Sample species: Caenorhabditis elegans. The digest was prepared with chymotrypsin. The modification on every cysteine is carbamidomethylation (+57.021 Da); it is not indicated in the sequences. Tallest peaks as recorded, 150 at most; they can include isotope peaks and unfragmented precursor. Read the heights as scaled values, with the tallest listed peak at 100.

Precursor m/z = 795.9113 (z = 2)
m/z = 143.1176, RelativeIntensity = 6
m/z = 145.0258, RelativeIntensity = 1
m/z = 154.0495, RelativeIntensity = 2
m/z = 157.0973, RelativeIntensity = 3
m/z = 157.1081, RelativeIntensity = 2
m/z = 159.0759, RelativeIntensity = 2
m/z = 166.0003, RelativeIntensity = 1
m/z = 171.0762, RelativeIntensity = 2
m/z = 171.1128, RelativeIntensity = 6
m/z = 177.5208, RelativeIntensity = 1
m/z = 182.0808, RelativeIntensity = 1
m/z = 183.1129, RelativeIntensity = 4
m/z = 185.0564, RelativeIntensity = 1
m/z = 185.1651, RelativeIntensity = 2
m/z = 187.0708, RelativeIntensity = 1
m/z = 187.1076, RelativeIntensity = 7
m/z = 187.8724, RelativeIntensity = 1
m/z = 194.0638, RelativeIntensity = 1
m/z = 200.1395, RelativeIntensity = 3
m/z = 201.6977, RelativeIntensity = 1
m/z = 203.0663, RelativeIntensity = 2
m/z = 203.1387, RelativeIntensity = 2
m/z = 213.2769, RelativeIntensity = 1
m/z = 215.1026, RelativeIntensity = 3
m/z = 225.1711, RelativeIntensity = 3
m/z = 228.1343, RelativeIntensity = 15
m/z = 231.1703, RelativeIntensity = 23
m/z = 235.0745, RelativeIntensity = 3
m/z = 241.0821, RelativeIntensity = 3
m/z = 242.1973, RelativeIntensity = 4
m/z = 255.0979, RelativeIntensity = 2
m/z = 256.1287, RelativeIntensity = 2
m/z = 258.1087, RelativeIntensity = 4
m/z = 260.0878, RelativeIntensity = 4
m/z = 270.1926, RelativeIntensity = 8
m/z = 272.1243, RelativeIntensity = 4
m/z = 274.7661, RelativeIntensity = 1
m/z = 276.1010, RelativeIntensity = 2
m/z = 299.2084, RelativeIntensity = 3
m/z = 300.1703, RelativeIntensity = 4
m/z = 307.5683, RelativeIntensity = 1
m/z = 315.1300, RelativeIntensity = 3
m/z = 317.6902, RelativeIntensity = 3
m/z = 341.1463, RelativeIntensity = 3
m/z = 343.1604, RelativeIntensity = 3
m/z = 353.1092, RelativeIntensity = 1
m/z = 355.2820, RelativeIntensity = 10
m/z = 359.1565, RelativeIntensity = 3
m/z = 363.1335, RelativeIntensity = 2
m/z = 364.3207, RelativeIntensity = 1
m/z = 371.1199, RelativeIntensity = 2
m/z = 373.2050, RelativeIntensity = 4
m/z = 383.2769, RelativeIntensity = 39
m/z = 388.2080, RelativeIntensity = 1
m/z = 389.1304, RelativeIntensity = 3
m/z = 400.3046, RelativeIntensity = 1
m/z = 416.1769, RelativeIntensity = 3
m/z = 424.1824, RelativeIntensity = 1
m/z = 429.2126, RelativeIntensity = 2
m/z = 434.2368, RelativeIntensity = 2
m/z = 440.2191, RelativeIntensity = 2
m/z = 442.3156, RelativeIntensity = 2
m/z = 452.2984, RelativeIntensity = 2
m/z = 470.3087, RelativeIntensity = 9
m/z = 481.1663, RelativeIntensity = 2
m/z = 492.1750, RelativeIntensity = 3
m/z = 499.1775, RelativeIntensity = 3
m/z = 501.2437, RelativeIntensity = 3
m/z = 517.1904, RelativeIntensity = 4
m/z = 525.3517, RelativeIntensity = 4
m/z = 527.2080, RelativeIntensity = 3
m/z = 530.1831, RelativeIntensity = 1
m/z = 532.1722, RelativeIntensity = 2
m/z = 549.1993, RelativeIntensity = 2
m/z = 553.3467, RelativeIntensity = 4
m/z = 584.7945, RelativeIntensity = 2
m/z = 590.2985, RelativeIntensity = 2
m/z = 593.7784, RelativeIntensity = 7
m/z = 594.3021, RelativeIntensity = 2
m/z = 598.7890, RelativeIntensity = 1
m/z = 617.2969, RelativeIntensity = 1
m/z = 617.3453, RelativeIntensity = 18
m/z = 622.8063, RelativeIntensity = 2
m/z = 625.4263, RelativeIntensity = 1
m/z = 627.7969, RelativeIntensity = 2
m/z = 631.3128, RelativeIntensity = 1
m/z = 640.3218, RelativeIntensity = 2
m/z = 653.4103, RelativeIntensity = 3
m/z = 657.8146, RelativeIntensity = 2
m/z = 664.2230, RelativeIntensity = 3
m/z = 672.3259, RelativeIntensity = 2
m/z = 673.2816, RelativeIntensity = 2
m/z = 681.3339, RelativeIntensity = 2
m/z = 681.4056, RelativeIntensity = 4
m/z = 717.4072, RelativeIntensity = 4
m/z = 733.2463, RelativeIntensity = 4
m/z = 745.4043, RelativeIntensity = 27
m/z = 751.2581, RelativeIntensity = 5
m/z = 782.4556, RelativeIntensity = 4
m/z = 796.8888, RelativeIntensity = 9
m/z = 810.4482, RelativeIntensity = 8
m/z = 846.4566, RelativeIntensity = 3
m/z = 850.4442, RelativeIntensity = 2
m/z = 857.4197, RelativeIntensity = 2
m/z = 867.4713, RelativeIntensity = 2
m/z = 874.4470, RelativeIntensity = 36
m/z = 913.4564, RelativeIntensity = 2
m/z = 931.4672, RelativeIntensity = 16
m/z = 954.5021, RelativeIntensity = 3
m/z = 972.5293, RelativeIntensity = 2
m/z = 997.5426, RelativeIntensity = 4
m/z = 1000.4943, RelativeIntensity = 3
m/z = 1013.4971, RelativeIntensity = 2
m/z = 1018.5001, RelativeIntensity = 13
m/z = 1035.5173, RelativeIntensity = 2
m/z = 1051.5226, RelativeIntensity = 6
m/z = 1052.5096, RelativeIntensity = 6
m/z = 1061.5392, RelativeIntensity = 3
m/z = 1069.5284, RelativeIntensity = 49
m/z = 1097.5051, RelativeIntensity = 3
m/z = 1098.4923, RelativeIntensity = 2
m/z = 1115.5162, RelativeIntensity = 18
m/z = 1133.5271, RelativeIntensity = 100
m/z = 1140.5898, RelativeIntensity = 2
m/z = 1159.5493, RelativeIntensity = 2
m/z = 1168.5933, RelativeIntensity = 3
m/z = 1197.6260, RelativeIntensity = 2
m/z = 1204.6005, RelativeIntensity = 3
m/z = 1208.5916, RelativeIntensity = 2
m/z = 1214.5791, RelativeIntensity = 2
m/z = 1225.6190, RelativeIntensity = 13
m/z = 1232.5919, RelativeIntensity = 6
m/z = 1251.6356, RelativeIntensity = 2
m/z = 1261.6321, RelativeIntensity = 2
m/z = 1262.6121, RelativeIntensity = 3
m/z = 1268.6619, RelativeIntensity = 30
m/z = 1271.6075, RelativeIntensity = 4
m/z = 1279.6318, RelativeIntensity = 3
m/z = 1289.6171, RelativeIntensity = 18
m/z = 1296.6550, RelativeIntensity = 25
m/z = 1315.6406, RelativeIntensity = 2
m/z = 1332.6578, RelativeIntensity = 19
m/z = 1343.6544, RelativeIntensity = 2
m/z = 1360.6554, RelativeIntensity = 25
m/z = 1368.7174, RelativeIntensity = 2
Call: RIISM[Oxidation]QEGSDVGAVL
Confidence: high, 99%
Next best: none
Mods: oxidation on M5
Formula: C66H115N19O24S
Mass error: -0.2 ppm
Intensity explained: 72%
Cleavages seen: 12 of 14
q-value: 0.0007
Observed mass: 1589.808 Da
Explained peaks: 143.1176 [AV-CO internal]; 157.0973 [VG internal]; 159.0759 [EG-CO internal]; 171.1128 [AV internal]; 185.0564 [SD-H2O internal]; 187.0708 [EG internal]; 187.1076 [DV-CO internal]; 203.0663 [SD internal]; 215.1026 [DV internal]; 228.1343 [VGA internal]; 231.1703 [y2]; 235.0745 [SM[Oxidation] internal]; 242.1973 [a2]; 258.1087 [QE internal]; 260.0878 [GSD internal]; 270.1926 [b2]; 272.1243 [DVG internal]; 276.1010 [M[Oxidation]Q internal]; 315.1300 [QEG internal]; 343.1604 [DVGA internal]; 355.2820 [a3]; 359.1565 [GSDV internal]; 363.1335 [SM[Oxidation]Q internal]; 383.2769 [b3]; 389.1304 [EGSD internal]; 429.2126 [b7-NH3++]; 442.3156 [a4]; 452.2984 [b4-H2O]; 470.3087 [b4]; 492.1750 [SM[Oxidation]QE internal]; 501.2437 [b9-NH3++]; 553.3467 [b5-CH4SO]; 617.3453 [b5]; 681.4056 [b6-CH4SO]; 717.4072 [a6]; 745.4043 [b6]; 810.4482 [b7-CH4SO]; 846.4566 [a7]; 857.4197 [b7-NH3]; 867.4713 [b8-CH4SO]; 874.4470 [b7]; 913.4564 [b8-H2O]; 931.4672 [b8]; 954.5021 [b9-CH4SO]; 1000.4943 [b9-H2O]; 1018.5001 [b9]; 1069.5284 [b10-CH4SO]; 1115.5162 [b10-H2O]; 1133.5271 [b10]; 1168.5933 [b11-CH4SO]; 1204.6005 [a11]; 1214.5791 [b11-H2O]; 1225.6190 [b12-CH4SO]; 1232.5919 [b11]; 1271.6075 [b12-H2O]; 1289.6171 [b12]; 1296.6550 [b13-CH4SO]; 1332.6578 [a13]; 1360.6554 [b13]